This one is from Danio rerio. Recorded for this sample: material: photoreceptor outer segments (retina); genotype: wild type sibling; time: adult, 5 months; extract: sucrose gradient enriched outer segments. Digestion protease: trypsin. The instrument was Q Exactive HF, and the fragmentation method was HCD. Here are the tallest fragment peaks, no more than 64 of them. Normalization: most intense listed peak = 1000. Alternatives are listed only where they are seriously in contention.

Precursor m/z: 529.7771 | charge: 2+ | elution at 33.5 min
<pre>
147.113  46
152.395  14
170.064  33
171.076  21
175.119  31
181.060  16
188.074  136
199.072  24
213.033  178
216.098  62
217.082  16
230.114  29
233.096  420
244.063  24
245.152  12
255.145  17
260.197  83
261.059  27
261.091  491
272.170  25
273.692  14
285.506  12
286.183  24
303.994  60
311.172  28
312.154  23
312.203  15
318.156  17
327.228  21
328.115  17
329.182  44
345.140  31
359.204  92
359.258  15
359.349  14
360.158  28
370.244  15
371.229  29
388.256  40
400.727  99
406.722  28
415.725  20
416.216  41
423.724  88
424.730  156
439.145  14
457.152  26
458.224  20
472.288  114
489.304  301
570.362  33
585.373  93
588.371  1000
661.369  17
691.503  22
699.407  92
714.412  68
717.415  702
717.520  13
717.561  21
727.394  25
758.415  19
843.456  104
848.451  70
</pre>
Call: TNEELISPR [very likely]
Mods: none | Molecular formula: C44H75N13O17 | Monoisotopic mass: 1057.5404 Da | Precursor error: -0.7 ppm | Share of listed intensity explained: 13% | Bonds covered: 7 of 8 | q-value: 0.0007 | Protein: MICOS complex subunit (apool, Q58EI3) | Position in protein: 31-39 | Order not fixed by the main ion series: T1-N2
Fragment ions: 175.119 -> y1 | 199.072 -> b2-17 | 216.098 -> b2 | 255.145 -> y2-17 | 272.170 -> y2 | 328.115 -> b3-17 | 345.140 -> b3 | 359.204 -> y3 | 457.152 -> b4-17 | 472.288 -> y4 | 585.373 -> y5 | 714.412 -> y6 | 843.456 -> y7